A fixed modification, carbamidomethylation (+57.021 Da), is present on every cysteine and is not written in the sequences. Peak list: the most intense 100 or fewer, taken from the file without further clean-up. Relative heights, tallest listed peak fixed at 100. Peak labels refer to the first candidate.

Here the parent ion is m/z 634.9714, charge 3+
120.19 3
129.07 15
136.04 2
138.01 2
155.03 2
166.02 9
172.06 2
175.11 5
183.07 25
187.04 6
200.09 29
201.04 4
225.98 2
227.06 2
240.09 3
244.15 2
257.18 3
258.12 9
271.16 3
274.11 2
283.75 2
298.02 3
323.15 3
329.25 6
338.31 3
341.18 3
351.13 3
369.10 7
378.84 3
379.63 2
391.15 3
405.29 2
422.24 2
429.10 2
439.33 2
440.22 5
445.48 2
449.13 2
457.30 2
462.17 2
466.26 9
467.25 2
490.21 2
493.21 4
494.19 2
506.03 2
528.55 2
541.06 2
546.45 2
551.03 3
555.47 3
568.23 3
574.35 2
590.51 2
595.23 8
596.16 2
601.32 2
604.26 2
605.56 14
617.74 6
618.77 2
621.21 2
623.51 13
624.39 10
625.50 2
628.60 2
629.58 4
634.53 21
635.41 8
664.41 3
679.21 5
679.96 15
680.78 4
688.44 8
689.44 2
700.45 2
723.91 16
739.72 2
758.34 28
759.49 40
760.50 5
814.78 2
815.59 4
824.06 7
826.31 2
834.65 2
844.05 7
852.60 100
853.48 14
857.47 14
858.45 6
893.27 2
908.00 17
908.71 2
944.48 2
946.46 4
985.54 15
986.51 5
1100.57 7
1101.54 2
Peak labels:
175.11 → y1
338.31 → y2
466.26 → y3
595.23 → y4
758.34 → y5
857.47 → y6
985.54 → y7
1100.57 → y8
688.44 → y10^2+
723.91 → y11^2+
759.49 → y12^2+
824.06 → y13^2+
852.60 → y14^2+
200.09 → b2
257.18 → b3
129.07 → b3^2+
457.30 → b5
183.07 → b2-NH3
240.09 → b3-NH3
440.22 → b5-NH3
120.19 → imm. F
136.04 → imm. Y
467.25 → y3 isotope
596.16 → y4 isotope
858.45 → y6 isotope
986.51 → y7 isotope
1101.54 → y8 isotope
Leading candidate: AQGEAAQFDKVYEQYR (prob. 0.99)
Modified residues: none
Chemical formula: C84H123N23O28
Calculated monoisotopic mass: 1901.8908 Da
Matched intensity: 54%
Bonds covered: 13 of 15
Precursor neutral mass: 1901.892 Da
Order not shown by the fragments: A1-Q2, Q7-F8

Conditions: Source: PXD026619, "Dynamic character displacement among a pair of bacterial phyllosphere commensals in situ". Species in the dataset: Rhizobium sp. Leaf68 and Sphingomonas sp. Leaf257. Two leaf commensal bacteria, Sphingomonas Leaf257 and Rhizobium Leaf68, were recovered from Arabidopsis phyllosphere after mono- or co-colonization and their proteomes compared. Growth on agar served as a reference to in planta conditions. The aim was to test whether co-occurrence shifts proteome allocation. For digestion, trypsin was used. Spectra from Orbitrap Fusion, fragmentation method HCD. MS2 resolution: low (0.5 m/z tolerance).